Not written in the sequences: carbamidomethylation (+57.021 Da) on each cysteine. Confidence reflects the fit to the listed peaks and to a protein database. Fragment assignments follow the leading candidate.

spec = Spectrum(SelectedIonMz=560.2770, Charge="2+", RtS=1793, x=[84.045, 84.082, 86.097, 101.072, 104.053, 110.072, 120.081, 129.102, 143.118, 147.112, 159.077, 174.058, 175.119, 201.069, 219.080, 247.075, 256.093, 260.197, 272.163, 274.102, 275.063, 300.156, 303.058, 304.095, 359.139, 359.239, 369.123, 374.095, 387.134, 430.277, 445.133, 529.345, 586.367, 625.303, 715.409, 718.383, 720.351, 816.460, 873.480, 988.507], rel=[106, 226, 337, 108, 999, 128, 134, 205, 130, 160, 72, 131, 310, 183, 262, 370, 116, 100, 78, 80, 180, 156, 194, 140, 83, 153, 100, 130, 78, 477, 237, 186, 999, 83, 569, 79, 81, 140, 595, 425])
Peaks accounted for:
y1: 175.119
y3: 359.239
y4: 430.277
y5: 529.345
y6: 586.367
y7: 715.409
y8: 816.460
y9: 873.480
y10: 988.507
b2: 247.075
b3: 304.095
b4-H2O: 387.134
a2: 219.080
GT internal: 159.077
DGT-H2O internal: 256.093
DGT internal: 274.102
imm E-H2O: 84.045
imm L/I: 86.097
imm M: 104.053
Candidate peptides:
1. MDGTEGVAAIR (prob. 0.99)
Calculated monoisotopic mass: 1118.5390 Da; Mass error: +0.4 ppm; Neutral mass: 1118.539 Da; Order not fixed by the main ion series: A9-I10

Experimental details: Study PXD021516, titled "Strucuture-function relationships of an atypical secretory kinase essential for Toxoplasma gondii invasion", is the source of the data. In terms of species, the sample is from Toxoplasma gondii GT1. Digest: trypsin. The instrument was Q Exactive Plus.